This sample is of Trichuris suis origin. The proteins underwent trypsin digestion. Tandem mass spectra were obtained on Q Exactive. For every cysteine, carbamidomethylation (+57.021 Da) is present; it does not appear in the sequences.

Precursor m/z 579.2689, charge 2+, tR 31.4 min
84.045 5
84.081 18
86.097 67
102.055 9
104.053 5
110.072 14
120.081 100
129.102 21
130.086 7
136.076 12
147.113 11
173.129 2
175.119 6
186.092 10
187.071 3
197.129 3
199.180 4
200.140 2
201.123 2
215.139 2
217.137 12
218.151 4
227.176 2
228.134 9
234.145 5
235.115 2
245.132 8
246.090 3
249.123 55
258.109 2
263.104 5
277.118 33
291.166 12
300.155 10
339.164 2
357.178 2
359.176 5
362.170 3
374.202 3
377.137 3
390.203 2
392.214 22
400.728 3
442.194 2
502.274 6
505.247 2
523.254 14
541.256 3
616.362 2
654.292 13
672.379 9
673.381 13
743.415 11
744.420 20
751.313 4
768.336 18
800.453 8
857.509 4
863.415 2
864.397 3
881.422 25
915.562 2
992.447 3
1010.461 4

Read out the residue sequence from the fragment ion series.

With a charge of 2+, the precursor at m/z 579.2689 amounts to 1156.523 Da as a neutral molecule.

y series, C-terminal end first, starting from the mass of water plus a proton (19.018):
y1 147.113: +128.095 = K
y2 234.145: +87.032 = S
y3 291.166: +57.021 = G
y4 392.214: +101.048 = T
y5 523.254: +131.040 = M
y6 654.292: +131.038 = M
y7 768.336: +114.044 = N
y8 881.422: +113.086 = L/I
y9 1010.461: +129.039 = E
Spacing between the final y ion and MH+: 147.07 = F

b ladder as read from the N-terminus, with a proton (1.007) as the base:
b2 277.118: +276.111 = tentatively E + F, order unknown
b3 390.203: +113.085 = L/I

Peptide matched to the spectrum: FELNMMTGSK, computed mass 1156.526 Da. Telling L from I takes more than these masses.

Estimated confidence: 99%
Marked peaks:
120.08 imm F
86.10 imm L/I
249.12 a2
277.12 b2
881.42 y8
392.21 y4
129.10 y1-H2O
84.08 imm K-NH3
768.34 y7
523.25 y5
654.29 y6
291.17 y3
147.11 y1
228.13 internal LN
102.06 imm E
130.09 y1-NH3
359.18 internal LNM
104.05 imm M
84.05 imm E-H2O
234.15 y2
1010.46 y9
751.31 y7-NH3
246.09 internal NM
992.45 y9-H2O
864.40 y8-NH3
374.20 y4-H2O
863.42 y8-H2O
339.16 internal ELN-H2O
390.20 b3
357.18 internal ELN
505.25 y5-H2O
200.14 internal LN-CO
Probably mixed in: ADLIAGLAAGQR, 2+, precursor 578.33. Ions: y1 175.12, b2 187.07, b3 300.16, y5 502.27, y7 672.38, y8 743.42